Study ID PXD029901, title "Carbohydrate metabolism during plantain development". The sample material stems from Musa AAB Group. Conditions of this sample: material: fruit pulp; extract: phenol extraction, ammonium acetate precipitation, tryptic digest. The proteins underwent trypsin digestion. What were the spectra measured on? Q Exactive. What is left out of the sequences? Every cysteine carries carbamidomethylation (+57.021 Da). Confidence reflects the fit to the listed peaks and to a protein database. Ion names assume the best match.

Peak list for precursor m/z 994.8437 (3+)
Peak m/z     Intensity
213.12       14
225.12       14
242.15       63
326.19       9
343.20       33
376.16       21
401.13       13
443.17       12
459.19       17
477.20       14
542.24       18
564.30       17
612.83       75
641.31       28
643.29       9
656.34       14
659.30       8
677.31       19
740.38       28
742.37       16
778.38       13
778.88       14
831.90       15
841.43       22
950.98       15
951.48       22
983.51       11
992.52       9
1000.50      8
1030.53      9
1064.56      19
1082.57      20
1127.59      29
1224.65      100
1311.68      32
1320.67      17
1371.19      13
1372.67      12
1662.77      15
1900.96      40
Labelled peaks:
mz,ion
225.12,b2-NH3
242.15,b2
343.20,b3
477.20,int PYDT
542.24,int PTDEV
564.30,y10(2+)
612.83,y11(2+)
641.31,int PTDEVV
656.34,y12(2+)
677.31,int PYDTLS
950.98,y17(2+)
951.48,y17(2+)+i
983.51,b9
1000.50,y18(2+)
1030.53,y9
1064.56,b10-H2O
1082.57,b10
1127.59,y10
1224.65,y11
1311.68,y12
1320.67,y24(2+)
1371.19,y25(2+)
1900.96,y17
Proposed sequence: IQTPTDEVVVPYDTLSPPPEDLEATKK
Assignment confidence: fairly high
Mods: none | Calculated mass: 2981.5121 Da | Precursor error: -1.0 ppm | Intensity explained: 72% | Backbone bonds with an ion: 8 of 26 | Neutral mass: 2981.509 Da | Stretches of unproven order: I1-Q2, P4-V9, P11-L15, P19-K27